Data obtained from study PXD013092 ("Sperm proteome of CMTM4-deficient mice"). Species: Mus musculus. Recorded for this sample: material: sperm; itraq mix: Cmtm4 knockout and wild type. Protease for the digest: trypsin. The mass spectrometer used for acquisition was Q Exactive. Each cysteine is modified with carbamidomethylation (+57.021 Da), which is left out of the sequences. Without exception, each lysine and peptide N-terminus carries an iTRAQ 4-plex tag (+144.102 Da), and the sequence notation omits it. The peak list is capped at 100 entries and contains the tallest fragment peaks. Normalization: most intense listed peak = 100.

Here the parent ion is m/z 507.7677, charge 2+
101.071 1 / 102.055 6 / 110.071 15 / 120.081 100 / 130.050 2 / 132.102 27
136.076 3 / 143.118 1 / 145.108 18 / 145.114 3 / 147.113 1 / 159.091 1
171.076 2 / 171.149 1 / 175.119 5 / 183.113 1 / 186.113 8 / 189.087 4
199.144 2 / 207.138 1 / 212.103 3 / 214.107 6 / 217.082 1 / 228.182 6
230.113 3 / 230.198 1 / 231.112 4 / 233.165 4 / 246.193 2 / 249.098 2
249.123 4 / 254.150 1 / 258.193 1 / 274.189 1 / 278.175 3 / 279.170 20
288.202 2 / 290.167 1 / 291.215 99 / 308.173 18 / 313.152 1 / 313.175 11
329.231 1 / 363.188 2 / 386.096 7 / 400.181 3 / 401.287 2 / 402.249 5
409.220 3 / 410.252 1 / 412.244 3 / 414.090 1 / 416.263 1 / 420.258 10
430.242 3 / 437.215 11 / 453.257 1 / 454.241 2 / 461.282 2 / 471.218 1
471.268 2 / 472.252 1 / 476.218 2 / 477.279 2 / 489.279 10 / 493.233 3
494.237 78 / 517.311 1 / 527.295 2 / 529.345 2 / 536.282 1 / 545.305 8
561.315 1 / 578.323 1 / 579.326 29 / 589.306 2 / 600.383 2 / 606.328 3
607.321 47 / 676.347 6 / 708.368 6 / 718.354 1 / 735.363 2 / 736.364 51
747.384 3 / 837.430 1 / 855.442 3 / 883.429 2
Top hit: YEGIEFI
Confidence: 0.99
Could also be: nothing close
Modified residues: only the fixed ones
Molecular formula: C46[13C]3H71N8[15N]O14
Precursor error: +1.7 ppm
Share of listed intensity explained: 58%
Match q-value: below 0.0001
Species: Mus musculus
Residues the ladder does not order: none
Fragment assignments: 102.06 immonium E, 120.08 immonium F, 132.10 y1, 136.08 immonium Y, 145.11 tag ion, 279.17 y2, 308.17 b1, 409.22 a2, 437.22 b2, 494.24 b3, 578.32 y5, 579.33 a4, 589.31 b4-18, 607.32 b4, 708.37 a5, 718.35 b5-18, 736.36 b5, 855.44 a6, 883.43 b6